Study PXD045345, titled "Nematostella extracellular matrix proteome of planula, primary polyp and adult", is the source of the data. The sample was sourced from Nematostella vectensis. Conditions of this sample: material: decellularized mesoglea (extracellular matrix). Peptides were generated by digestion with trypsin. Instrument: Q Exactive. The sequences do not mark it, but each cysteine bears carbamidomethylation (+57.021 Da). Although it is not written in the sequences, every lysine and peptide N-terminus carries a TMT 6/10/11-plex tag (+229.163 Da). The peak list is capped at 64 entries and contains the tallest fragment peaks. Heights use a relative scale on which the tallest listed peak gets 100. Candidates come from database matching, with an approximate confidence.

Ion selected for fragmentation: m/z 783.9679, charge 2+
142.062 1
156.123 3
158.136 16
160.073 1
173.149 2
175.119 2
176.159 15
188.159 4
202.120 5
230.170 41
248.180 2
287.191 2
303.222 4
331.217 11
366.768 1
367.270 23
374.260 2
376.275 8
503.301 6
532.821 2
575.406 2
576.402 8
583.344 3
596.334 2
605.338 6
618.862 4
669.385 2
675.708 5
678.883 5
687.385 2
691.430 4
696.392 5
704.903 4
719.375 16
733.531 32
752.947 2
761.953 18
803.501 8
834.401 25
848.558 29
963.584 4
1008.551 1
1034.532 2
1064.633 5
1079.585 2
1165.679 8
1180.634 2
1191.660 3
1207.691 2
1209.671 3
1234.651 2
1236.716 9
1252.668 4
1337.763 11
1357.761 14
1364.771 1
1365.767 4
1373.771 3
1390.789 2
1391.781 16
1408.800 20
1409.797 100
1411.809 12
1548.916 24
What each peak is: 376.28 (y1 +K), 733.53 (y2 +K), 848.56 (y3 +D), 963.58 (y4 +D), 1064.63 (y5 +T), 532.82 (y5²⁺), 1165.68 (y6 +T), 583.34 (y6²⁺), 1236.72 (y7 +A), 618.86 (y7²⁺), 331.22 (b1 +T), 503.30 (b3 +AT), 719.38 (b5 +TD), 834.40 (b6 +D), 1191.66 (b7 +K), 596.33 (b7²⁺), 303.22 (a1), 374.26 (a2), 230.17 (intact tag)
Possible identities: {"TATTDDKK": "99%"}
Modifications: only the fixed ones; Elemental formula: C59[13C]12H122N13[15N]3O22; Theoretical neutral mass: 1565.9233 Da; Precursor mass error: -1.3 ppm; Explained intensity: 37%; From protein: Transcription factor BTF3 (NEMVEDRAFT_v1g202084, A7RTW0); Residues whose order the peaks leave open: none